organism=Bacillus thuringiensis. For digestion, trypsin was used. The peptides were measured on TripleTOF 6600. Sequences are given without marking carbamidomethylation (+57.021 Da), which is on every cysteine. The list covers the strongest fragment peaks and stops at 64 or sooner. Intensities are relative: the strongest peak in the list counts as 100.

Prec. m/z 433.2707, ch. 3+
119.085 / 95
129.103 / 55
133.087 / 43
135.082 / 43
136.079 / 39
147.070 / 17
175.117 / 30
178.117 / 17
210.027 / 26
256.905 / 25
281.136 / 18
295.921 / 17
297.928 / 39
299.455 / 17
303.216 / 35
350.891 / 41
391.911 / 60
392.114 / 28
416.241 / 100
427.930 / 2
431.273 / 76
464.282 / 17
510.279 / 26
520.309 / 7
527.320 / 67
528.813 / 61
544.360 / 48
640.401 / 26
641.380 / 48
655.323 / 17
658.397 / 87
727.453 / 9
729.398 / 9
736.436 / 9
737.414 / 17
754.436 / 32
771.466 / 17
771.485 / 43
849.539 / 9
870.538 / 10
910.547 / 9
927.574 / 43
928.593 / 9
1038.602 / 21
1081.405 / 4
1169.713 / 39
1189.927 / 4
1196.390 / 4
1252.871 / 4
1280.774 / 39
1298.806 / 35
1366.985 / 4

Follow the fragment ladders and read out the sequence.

Precursor neutral mass is 1296.790 Da (m/z 433.2707, charge state 3+).

y ions, from the C-terminus, starting at water plus a proton (19.018):
y1 175.117: +156.099 = R
y2 303.216: +128.099 = K
y3 431.273: +128.057 = Q
y4 544.360: +113.087 = L/I
y5 658.397: +114.037 = N
y6 771.485: +113.088 = L/I
y7 870.538: +99.053 = V
y8 927.574: +57.036 = G
y10 1169.713: +242.139 = possibly E + L/I, or K + N
Subtracting the last y ion from MH+: 128.08 = K

From the N-terminus, the b series, with one proton (1.007) as its origin:
b? 527.320: +526.313 = a gap (residues unknown)
b? 640.401: +113.081 = L/I
b? 754.436: +114.035 = N

So far the sequence reads K[242.139 Da]GVLNLQKR, with masses in place of the unread parts. I and L are not distinguished.

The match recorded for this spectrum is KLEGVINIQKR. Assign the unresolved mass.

LE weighs 242.127, for the gap of 242.139.
Whole peptide: calculated 1296.788 Da, measured 1296.790.

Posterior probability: 0.99
Assigned peaks: y1 (175.117); y2 (303.216); y3 (431.273); y8(2+) (464.282); b5 (527.320); y9(2+) (528.813); y4 (544.360); b6 (640.401); y5-NH3 (641.380); y5 (658.397); b7-H2O (736.436); b7-NH3 (737.414); b7 (754.436); y6 (771.485); y7 (870.538); y8-NH3 (910.547); y8 (927.574); y9-H2O (1038.602); y10 (1169.713)